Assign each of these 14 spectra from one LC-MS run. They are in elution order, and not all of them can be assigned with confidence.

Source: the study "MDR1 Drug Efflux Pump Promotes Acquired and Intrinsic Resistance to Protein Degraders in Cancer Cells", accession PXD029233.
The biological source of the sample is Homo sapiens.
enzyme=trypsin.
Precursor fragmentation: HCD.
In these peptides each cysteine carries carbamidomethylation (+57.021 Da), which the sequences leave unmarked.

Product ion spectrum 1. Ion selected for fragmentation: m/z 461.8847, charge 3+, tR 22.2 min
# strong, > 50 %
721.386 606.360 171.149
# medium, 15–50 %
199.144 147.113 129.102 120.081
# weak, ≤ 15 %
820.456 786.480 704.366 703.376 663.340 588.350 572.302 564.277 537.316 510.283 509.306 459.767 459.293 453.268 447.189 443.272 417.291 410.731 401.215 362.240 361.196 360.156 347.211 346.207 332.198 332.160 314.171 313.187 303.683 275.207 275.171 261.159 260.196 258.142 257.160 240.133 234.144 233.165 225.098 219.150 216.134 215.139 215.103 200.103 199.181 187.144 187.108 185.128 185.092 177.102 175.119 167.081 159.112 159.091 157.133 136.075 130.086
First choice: EEKM(+15.99)EDIFAQK (high)
Calculated monoisotopic mass: 1382.6388 Da | Matched intensity: 42% | Backbone bonds with an ion: 5 of 10 | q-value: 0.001
Fragment annotation: 147.113 = y1, 275.171 = y2, 346.207 = y3, 606.360 = y5, 303.683 = y5++, 721.386 = y6, 361.196 = y6++, 129.102 = y1-H2O, 130.086 = y1-NH3, 257.160 = y2-H2O, 258.142 = y2-NH3, 703.376 = y6-H2O, 704.366 = y6-NH3, 185.092 = b3-H2O++, 332.198 = int IFA, 120.081 = imm(F)

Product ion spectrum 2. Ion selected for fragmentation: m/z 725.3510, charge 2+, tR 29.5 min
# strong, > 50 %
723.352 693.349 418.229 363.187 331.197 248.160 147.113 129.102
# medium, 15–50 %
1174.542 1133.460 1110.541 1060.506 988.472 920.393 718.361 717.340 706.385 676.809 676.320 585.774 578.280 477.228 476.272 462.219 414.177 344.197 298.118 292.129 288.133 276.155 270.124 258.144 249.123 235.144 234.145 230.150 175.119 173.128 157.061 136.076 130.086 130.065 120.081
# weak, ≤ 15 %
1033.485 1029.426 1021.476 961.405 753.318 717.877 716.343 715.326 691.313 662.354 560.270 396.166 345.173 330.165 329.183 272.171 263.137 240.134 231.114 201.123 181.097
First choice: ERVM(+15.99)EIVDADEK (high)
Calculated monoisotopic mass: 1448.6817 Da | Matched intensity: 25% | Backbone bonds with an ion: 4 of 11 | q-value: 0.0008
Fragment annotation: 147.113 = y1, 276.155 = y2, 462.219 = y4, 676.320 = y6, 988.472 = b8, 1174.542 = b10, 129.102 = y1-H2O, 130.086 = y1-NH3, 258.144 = y2-H2O, 1110.541 = b10-CH4SO, 693.349 = prec-CH4SO++, 716.343 = prec-H2O++
Looks chimeric with: EWGDDEEEQPSK, charge 2, m/z 724.80; its peaks: 234.145 = y2, 331.197 = y3, 717.340 = y6, 961.405 = y8, 1133.460 = y10

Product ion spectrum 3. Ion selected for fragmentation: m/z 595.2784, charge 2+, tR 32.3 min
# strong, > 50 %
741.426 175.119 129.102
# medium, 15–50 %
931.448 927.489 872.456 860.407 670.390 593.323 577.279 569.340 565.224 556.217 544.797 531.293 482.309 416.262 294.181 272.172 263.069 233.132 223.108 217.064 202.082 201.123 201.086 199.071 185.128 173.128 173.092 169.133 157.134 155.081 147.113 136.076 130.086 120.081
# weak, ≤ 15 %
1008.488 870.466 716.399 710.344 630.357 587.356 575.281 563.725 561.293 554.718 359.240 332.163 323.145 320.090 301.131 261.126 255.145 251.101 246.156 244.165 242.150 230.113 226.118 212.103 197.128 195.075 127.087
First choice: M(+15.99)DGEATSPLPR (very high)
Calculated monoisotopic mass: 1188.5445 Da | Matched intensity: 26% | Backbone bonds with an ion: 8 of 10 | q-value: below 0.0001
Fragment annotation: 175.119 = y1, 272.172 = y2, 482.309 = y4, 569.340 = y5, 670.390 = y6, 741.426 = y7, 870.466 = y8, 927.489 = y9, 263.069 = b2, 320.090 = b3, 255.145 = y2-NH3, 199.071 = b2-CH4SO

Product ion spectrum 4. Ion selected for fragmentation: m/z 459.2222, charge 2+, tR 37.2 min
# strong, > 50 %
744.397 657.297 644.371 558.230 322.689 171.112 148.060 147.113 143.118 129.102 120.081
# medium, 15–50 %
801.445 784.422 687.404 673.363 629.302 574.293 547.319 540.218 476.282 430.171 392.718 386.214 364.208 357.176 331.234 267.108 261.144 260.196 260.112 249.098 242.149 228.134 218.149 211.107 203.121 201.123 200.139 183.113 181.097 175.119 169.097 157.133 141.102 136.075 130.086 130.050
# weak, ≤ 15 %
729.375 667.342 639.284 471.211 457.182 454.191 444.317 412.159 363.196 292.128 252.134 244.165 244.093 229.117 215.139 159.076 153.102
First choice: EHYQVLE (very high)
Calculated monoisotopic mass: 916.4290 Da | Matched intensity: 24% | Backbone bonds with an ion: 5 of 6 | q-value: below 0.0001
Fragment annotation: 148.060 = y1, 261.144 = y2, 267.108 = b2, 430.171 = b3, 558.230 = b4, 657.297 = b5, 130.050 = y1-H2O, 249.098 = b2-H2O, 412.159 = b3-H2O, 540.218 = b4-H2O, 639.284 = b5-H2O, 629.302 = a5, 136.075 = imm(Y)

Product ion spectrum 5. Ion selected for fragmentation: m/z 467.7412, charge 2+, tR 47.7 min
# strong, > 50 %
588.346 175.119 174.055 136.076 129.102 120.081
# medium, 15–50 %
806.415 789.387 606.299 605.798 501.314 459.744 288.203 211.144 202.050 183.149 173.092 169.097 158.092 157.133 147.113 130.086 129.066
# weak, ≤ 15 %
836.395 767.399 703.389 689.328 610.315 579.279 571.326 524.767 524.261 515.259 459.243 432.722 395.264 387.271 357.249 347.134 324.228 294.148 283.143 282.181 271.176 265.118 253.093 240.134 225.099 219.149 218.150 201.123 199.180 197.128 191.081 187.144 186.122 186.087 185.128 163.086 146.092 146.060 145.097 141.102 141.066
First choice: QM(+15.99)AVGSGLR (low) / QQM(+15.99)KDIR (very low)
Fragment annotation for the leading candidate: 175.119 = y1, 288.203 = y2, 588.346 = y6, 806.415 = y8, 347.134 = b3, 158.092 = y1-NH3, 271.176 = y2-NH3, 571.326 = y6-NH3, 789.387 = y8-NH3

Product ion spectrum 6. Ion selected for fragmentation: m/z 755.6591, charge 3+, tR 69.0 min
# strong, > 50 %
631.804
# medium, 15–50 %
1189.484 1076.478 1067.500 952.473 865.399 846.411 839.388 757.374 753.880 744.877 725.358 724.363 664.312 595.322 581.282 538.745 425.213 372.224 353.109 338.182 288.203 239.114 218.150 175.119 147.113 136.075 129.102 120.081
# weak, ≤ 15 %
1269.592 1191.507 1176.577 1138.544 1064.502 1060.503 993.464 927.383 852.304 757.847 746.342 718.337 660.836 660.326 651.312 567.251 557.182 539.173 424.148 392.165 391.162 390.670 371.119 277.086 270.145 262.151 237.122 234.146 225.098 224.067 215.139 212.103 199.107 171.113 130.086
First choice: HSIPSEM(+15.99)EFDPNSNPPCYK (very high)
Calculated monoisotopic mass: 2263.9514 Da | Matched intensity: 26% | Backbone bonds with an ion: 8 of 18 | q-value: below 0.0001
Fragment annotation: 147.113 = y1, 664.312 = y5, 1076.478 = y9, 538.745 = y9++, 1191.507 = y10, 225.098 = b2, 338.182 = b3, 651.312 = b6, 927.383 = b8, 1189.484 = b10, 129.102 = y1-H2O, 130.086 = y1-NH3, 390.670 = b7-H2O++, 120.081 = imm(F), 136.075 = imm(Y)

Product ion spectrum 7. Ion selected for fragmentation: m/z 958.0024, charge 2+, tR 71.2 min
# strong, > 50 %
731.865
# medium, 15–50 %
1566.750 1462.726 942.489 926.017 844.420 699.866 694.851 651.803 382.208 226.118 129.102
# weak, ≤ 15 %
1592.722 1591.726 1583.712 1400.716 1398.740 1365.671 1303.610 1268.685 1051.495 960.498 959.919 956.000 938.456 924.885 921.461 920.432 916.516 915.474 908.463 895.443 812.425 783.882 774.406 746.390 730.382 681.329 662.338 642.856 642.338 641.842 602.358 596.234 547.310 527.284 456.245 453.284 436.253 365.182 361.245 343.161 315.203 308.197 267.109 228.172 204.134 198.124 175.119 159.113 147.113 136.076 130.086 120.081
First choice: VKPQPPLSDAYLSGM(+15.99)PAK (high)
Calculated monoisotopic mass: 1913.9921 Da | Matched intensity: 40% | Backbone bonds with an ion: 6 of 17 | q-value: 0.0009
Fragment annotation: 147.113 = y1, 315.203 = y3, 1365.671 = y13, 1462.726 = y14, 731.865 = y14++, 844.420 = y16++, 908.463 = y17++, 228.172 = b2, 453.284 = b4, 129.102 = y1-H2O, 130.086 = y1-NH3, 699.866 = y14-CH4SO++, 812.425 = y16-CH4SO++, 308.197 = b3-NH3, 436.253 = b4-NH3, 136.076 = imm(Y)

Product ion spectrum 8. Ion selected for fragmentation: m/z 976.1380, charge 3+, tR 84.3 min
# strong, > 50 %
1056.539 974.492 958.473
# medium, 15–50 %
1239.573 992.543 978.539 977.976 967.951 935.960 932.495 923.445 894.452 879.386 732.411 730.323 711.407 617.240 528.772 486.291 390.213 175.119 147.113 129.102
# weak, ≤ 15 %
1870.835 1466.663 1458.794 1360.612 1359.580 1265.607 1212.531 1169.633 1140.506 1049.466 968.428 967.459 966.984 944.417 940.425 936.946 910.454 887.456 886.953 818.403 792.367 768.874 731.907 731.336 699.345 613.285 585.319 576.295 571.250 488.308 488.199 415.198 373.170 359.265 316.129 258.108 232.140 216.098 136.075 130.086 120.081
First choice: KEEPEPETEAVSSSQEIPTM(+15.99)PQPIEK (high)
Calculated monoisotopic mass: 2925.3801 Da | Matched intensity: 32% | Backbone bonds with an ion: 9 of 25 | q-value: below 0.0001
Fragment annotation: 147.113 = y1, 486.291 = y4, 711.407 = y6, 1056.539 = y9, 528.772 = y9++, 1169.633 = y10, 585.319 = y10++, 613.285 = b5, 940.425 = b8, 1140.506 = b10, 1239.573 = b11, 879.386 = b16++, 1870.835 = b17, 129.102 = y1-H2O, 130.086 = y1-NH3, 992.543 = y9-CH4SO, 1212.531 = b22-NH3++, 571.250 = int PTM(+15.99)PQ

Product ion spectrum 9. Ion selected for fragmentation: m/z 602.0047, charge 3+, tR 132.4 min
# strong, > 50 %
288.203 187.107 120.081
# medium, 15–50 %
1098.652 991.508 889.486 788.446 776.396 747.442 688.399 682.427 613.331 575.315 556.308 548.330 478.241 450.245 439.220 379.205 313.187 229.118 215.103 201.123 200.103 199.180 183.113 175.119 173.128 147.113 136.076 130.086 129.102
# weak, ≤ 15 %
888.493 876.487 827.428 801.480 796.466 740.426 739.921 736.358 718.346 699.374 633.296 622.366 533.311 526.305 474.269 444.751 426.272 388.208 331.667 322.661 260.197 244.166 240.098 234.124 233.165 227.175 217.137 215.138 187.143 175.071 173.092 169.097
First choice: LDPATAHPSLLLTADLR (very high)
Calculated monoisotopic mass: 1802.9890 Da | Matched intensity: 27% | Backbone bonds with an ion: 9 of 16 | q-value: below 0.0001
Fragment annotation: 175.119 = y1, 288.203 = y2, 474.269 = y4, 575.315 = y5, 688.399 = y6, 801.480 = y7, 1098.652 = y10, 739.921 = y14++, 788.446 = y15++, 229.118 = b2, 201.123 = a2, 478.241 = int PATAH, 740.426 = y14++ 13C
Looks chimeric with: DPVHTVSLQQFIYEK, charge 3, m/z 601.98; its peaks: 147.113 = y1, 439.220 = y3, 699.374 = y5, 736.358 = b7, 827.428 = y6

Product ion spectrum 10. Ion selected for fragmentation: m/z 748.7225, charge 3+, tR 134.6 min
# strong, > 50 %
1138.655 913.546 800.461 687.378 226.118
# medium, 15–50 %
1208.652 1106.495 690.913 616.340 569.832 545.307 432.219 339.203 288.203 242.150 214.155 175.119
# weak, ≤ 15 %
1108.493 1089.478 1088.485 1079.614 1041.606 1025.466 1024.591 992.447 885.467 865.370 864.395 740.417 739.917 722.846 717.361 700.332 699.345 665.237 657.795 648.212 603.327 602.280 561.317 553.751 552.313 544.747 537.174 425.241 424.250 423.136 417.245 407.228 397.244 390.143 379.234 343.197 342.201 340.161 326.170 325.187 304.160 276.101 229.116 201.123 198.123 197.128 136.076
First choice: QLTVQM(+15.99)M(+15.99)QNPQILAALQER (very high)
Calculated monoisotopic mass: 2243.1402 Da | Matched intensity: 75% | Backbone bonds with an ion: 15 of 18 | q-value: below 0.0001
Fragment annotation: 175.119 = y1, 304.160 = y2, 432.219 = y3, 545.307 = y4, 616.340 = y5, 687.378 = y6, 800.461 = y7, 913.546 = y8, 1041.606 = y9, 1138.655 = y10, 569.832 = y10++, 242.150 = b2, 343.197 = b3, 717.361 = b6, 864.395 = b7, 992.447 = b8, 1106.495 = b9, 561.317 = y10-NH3++, 325.187 = b3-H2O, 326.170 = b3-NH3, 424.250 = b4-H2O, 425.241 = b4-NH3, 552.313 = b5-H2O, 699.345 = b6-H2O, 700.332 = b6-NH3, 1088.485 = b9-H2O, 1089.478 = b9-NH3, 214.155 = a2, 198.123 = int PQ-CO, 201.123 = int TV, 226.118 = int PQ, 276.101 = int QM(+15.99), 339.203 = int PQI, 340.161 = int QNP, 390.143 = int M(+15.99)QN, 423.136 = int QM(+15.99)M(+15.99)
Looks chimeric with: DILLRPELEELR, charge 2, m/z 748.43; its peaks: 229.116 = b2, 288.203 = y2, 342.201 = b3, 417.245 = y3, 885.467 = y7, 1079.614 = b9, 1208.652 = b10

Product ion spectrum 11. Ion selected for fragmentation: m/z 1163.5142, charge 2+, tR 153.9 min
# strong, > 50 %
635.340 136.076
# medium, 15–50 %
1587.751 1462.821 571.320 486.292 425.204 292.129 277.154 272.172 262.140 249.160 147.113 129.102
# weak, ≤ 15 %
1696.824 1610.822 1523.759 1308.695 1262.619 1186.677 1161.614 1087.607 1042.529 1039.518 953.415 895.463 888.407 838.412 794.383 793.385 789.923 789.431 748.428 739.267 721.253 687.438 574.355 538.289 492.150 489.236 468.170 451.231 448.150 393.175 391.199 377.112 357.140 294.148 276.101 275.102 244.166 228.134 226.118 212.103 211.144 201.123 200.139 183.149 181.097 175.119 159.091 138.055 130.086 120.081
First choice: YQTDCAPNNGYFM(+15.99)IPLYDK (very high)
Calculated monoisotopic mass: 2325.0082 Da | Matched intensity: 58% | Backbone bonds with an ion: 12 of 18 | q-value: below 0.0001
Fragment annotation: 147.113 = y1, 262.140 = y2, 425.204 = y3, 538.289 = y4, 635.340 = y5, 748.428 = y6, 895.463 = y7, 1042.529 = y8, 1262.619 = y10, 1587.751 = y13, 794.383 = y13++, 292.129 = b2, 393.175 = b3, 739.267 = b6, 129.102 = y1-H2O, 130.086 = y1-NH3, 1523.759 = y13-CH4SO, 275.102 = b2-NH3, 721.253 = b6-H2O, 183.149 = int IP-CO, 211.144 = int IP, 212.103 = int PN, 249.160 = int LY-CO, 277.154 = int LY, 377.112 = int TDC, 448.150 = int TDCA, 489.236 = int PLYD, 120.081 = imm(F), 136.076 = imm(Y)

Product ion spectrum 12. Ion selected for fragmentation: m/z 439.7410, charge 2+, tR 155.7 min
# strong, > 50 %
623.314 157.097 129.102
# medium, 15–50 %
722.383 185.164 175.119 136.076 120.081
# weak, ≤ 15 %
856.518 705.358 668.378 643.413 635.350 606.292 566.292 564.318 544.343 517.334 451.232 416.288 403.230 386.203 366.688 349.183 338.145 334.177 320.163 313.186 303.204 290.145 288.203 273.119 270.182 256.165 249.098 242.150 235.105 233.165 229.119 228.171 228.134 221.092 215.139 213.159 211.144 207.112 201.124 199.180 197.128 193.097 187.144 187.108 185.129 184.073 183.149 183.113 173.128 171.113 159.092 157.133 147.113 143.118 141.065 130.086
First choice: KPSQFSGK (very low)
Fragment annotation: 147.113 = y1, 566.292 = y5, 313.186 = b3, 366.688 = b7++, 129.102 = y1-H2O, 130.086 = y1-NH3, 187.108 = y2-NH3, 120.081 = imm(F)

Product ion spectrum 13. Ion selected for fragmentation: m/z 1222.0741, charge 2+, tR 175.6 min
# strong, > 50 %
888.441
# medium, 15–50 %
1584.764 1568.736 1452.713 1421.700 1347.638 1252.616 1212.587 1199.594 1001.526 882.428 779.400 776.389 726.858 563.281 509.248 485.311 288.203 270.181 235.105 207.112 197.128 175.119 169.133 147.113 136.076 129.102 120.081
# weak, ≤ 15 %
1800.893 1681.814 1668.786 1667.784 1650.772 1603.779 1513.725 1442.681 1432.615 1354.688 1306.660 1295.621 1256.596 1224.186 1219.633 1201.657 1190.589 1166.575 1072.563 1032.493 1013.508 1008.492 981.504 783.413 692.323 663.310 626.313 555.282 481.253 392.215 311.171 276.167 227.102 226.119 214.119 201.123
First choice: VDGETM(+15.99)IIM(+15.99)DSFALPVEGTETR (very high)
Calculated monoisotopic mass: 2442.1294 Da | Matched intensity: 27% | Backbone bonds with an ion: 12 of 21 | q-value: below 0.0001
Fragment annotation: 175.119 = y1, 276.167 = y2, 563.281 = y5, 692.323 = y6, 888.441 = y8, 1001.526 = y9, 1072.563 = y10, 1219.633 = y11, 1306.660 = y12, 1421.700 = y13, 1568.736 = y14, 1681.814 = y15, 120.081 = imm(F)

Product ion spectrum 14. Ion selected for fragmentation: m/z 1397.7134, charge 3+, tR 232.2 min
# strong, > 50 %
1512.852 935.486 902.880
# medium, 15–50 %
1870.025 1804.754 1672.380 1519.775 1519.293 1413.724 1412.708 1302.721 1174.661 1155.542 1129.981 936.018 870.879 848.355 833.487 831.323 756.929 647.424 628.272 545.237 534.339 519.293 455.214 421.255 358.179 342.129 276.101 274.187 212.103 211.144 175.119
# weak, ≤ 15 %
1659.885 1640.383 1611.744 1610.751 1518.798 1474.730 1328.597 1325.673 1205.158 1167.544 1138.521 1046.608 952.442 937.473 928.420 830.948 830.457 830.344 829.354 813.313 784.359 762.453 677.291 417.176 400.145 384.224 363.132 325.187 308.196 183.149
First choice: M(+15.99)QSSINGNPPLPNPFGDPNLSQPIM(+15.99)PIQQNVADILFVR (very high)
Calculated monoisotopic mass: 4190.0929 Da | Matched intensity: 58% | Backbone bonds with an ion: 20 of 37 | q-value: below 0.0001
Fragment annotation: 175.119 = y1, 274.187 = y2, 421.255 = y3, 534.339 = y4, 647.424 = y5, 762.453 = y6, 833.487 = y7, 1046.608 = y9, 1174.661 = y10, 1302.721 = y11, 1512.852 = y13, 756.929 = y13++, 1659.885 = y14, 1870.025 = y16, 1205.158 = y21++, 1672.380 = y30++, 276.101 = b2, 363.132 = b3, 677.291 = b6, 848.355 = b8, 1155.542 = b11, 1610.751 = b15, 1640.383 = y30-CH4SO++, 212.103 = b2-CH4SO, 545.237 = b5-H2O, 784.359 = b8-CH4SO, 830.344 = b8-H2O, 831.323 = b8-NH3, 1138.521 = b11-NH3, 183.149 = int PL-CO, 211.144 = int PL, 308.196 = int PPL, 325.187 = int LPN, 358.179 = int PIM(+15.99), 417.176 = int PFGD, 519.293 = int PPLPN, 628.272 = int PNPFGD, 1611.744 = b15 13C